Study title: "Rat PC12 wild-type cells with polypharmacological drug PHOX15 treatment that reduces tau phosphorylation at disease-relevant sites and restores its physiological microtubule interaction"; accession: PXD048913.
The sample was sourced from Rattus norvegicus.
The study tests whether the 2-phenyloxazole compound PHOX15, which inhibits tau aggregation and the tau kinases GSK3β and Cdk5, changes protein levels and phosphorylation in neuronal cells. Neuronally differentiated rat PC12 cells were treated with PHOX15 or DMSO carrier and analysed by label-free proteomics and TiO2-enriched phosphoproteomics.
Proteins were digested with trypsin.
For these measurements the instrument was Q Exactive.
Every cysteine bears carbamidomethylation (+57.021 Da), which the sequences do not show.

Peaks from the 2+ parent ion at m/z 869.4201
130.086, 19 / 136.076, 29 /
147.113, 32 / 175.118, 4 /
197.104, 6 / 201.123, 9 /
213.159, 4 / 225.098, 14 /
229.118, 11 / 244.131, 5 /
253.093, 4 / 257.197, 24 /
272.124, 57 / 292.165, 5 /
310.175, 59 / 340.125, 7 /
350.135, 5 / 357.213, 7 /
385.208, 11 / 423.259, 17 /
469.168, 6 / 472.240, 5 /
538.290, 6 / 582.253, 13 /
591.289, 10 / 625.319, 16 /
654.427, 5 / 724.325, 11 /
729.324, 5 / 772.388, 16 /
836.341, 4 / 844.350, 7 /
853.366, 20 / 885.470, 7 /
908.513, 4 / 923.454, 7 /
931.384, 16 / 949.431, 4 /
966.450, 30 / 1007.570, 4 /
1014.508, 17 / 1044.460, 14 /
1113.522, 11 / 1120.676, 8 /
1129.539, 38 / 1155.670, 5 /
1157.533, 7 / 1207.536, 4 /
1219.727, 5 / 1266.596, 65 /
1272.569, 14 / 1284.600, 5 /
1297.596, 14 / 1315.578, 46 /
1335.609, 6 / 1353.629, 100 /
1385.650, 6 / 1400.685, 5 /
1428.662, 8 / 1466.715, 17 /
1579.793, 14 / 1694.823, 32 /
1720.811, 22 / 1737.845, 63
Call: (carb)-DLISHDELFSDIYK [fairly confident]
Chemical formula: C78H116N18O27; Theoretical neutral mass: 1736.8257 Da; Bond coverage: 13 of 13
Labelled peaks:
130.086, 19 <y1-NH3+> / 136.076, 29 <immonium Y> /
147.113, 32 <y1+> / 175.118, 4 <unassigned> /
197.104, 6 <int. SH-CO> / 201.123, 9 <int. IS> /
213.159, 4 <unassigned> / 225.098, 14 <int. SH> /
229.118, 11 <int. DI> / 244.131, 5 <a2+> /
253.093, 4 <int. HD> / 257.197, 24 <unassigned> /
272.124, 57 <b2+> / 292.165, 5 <y2-H2O+> /
310.175, 59 <y2+> / 340.125, 7 <int. SHD> /
350.135, 5 <int. FSD> / 357.213, 7 <a3+> /
385.208, 11 <b3+> / 423.259, 17 <y3+> /
469.168, 6 <int. SHDE> / 472.240, 5 <b4+> /
538.290, 6 <y4+> / 582.253, 13 <unassigned> /
591.289, 10 <b5-H2O+> / 625.319, 16 <y5+> /
654.427, 5 <unassigned> / 724.325, 11 <b6+> /
729.324, 5 <unassigned> / 772.388, 16 <y6+> /
836.341, 4 <unassigned> / 844.350, 7 <unassigned> /
853.366, 20 <b7+> / 885.470, 7 <y7+> /
908.513, 4 <unassigned> / 923.454, 7 <unassigned> /
931.384, 16 <unassigned> / 949.431, 4 <unassigned> /
966.450, 30 <b8+> / 1007.570, 4 <unassigned> /
1014.508, 17 <y8+> / 1044.460, 14 <unassigned> /
1113.522, 11 <b9+> / 1120.676, 8 <unassigned> /
1129.539, 38 <y9+> / 1155.670, 5 <unassigned> /
1157.533, 7 <unassigned> / 1207.536, 4 <unassigned> /
1219.727, 5 <unassigned> / 1266.596, 65 <y10+> /
1272.569, 14 <unassigned> / 1284.600, 5 <unassigned> /
1297.596, 14 <unassigned> / 1315.578, 46 <b11+> /
1335.609, 6 <y11-H2O+> / 1353.629, 100 <y11+> /
1385.650, 6 <unassigned> / 1400.685, 5 <unassigned> /
1428.662, 8 <b12+> / 1466.715, 17 <y12+> /
1579.793, 14 <y13+> / 1694.823, 32 <unassigned> /
1720.811, 22 <unassigned> / 1737.845, 63 <unassigned>